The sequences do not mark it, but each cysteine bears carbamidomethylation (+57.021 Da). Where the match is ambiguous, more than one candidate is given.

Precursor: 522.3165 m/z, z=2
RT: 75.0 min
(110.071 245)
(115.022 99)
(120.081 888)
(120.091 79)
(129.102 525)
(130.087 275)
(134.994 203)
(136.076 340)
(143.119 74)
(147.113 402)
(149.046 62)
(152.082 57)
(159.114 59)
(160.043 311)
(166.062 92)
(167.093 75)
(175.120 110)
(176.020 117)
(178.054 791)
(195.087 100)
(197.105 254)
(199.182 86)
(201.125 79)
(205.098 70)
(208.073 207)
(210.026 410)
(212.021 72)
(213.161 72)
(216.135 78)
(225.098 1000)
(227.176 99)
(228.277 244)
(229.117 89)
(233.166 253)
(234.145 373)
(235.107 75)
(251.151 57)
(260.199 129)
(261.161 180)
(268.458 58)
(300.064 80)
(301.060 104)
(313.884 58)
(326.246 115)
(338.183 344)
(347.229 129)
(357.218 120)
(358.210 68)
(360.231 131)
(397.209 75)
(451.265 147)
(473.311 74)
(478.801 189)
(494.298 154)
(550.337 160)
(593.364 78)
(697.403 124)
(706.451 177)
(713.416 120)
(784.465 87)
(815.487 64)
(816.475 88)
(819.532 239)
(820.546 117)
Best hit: SHLLVFLSK (confidence 99%)
Calculated monoisotopic mass: 1042.6175 Da
Mass error: +0.9 ppm
Cleavages seen: 8 of 8
Fragment matches:
* 225.098 = b2
* 120.081 = imm. F
* 129.102 = y1-18
* 147.113 = y1
* 234.145 = y2
* 338.183 = b3
* 130.087 = y1-17
* 197.105 = a2
* 233.166 = int. FL-28
* 110.071 = imm. H
* 819.532 = y7
* 478.801 = y8^2+
* 261.161 = int. FL
* 706.451 = y6
* 550.337 = b5
* 494.298 = y4
* 451.265 = b4
* 360.231 = int. LVF
* 347.229 = y3
* 697.403 = b6
* 326.246 = int. LLV
* 227.176 = int. LL
* 199.182 = int. LL-28
* 201.125 = int. LS
* 593.364 = y5
* 216.135 = y2-18
* 473.311 = int. LLVF
* 213.161 = int. LV
* 251.151 = int. HL

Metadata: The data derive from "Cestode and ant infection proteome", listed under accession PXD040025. Taxon: Temnothorax nylanderi. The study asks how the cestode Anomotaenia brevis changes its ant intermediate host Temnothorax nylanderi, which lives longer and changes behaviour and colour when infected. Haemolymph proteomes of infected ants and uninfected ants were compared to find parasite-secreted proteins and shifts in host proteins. Haemolymph in ammonium bicarbonate, reduced (DTT), alkylated (iodoacetamide), LysC/trypsin digested, C18 StageTip; nanoLC 50 cm C18, 90 min gradient, Orbitrap Exploris 480 Top20 DDA with HCD. The enzyme used for digestion was trypsin. The data were collected using HCD fragmentation.